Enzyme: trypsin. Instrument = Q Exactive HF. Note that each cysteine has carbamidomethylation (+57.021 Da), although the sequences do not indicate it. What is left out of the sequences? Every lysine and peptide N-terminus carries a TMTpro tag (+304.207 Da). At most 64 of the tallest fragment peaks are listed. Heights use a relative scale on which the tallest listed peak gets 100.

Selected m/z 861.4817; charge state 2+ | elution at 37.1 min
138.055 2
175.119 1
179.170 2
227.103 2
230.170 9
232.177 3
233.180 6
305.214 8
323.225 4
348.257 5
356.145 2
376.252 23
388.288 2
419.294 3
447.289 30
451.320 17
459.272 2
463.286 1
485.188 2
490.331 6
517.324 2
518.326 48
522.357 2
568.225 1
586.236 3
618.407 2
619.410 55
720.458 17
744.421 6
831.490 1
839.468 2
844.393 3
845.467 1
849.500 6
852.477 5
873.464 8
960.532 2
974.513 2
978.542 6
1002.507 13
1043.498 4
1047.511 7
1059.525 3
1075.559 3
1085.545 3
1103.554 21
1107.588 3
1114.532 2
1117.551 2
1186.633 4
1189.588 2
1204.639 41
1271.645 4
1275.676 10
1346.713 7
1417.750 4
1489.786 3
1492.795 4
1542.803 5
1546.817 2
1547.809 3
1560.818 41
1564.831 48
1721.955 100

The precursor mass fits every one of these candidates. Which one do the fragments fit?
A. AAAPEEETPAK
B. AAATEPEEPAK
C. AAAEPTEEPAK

AAAPEEETPAK, candidate A.

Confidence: 0.99
Peak identities: 227.103 is internal PE, 305.214 is intact tag, 348.257 is a_1, 356.145 is internal PEE, 376.252 is b_1, 419.294 is a_2, 447.289 is b_2, 451.320 is y_1, 485.188 is internal PEEE, 490.331 is a_3, 518.326 is b_3, 522.357 is y_2, 586.236 is internal PEEET, 619.410 is y_3, 720.458 is y_4, 744.421 is b_5, 831.490 is y_5-H2O, 845.467 is a_6, 849.500 is y_5, 852.477 is precursor-H2O++, 873.464 is b_6, 960.532 is y_6-H2O, 974.513 is a_7, 978.542 is y_6, 1002.507 is b_7, 1075.559 is a_8, 1085.545 is b_8-H2O, 1103.554 is b_8, 1107.588 is y_7, 1186.633 is y_8-H2O, 1204.639 is y_8, 1271.645 is b_10, 1275.676 is y_9, 1346.713 is y_10, 1721.955 is precursor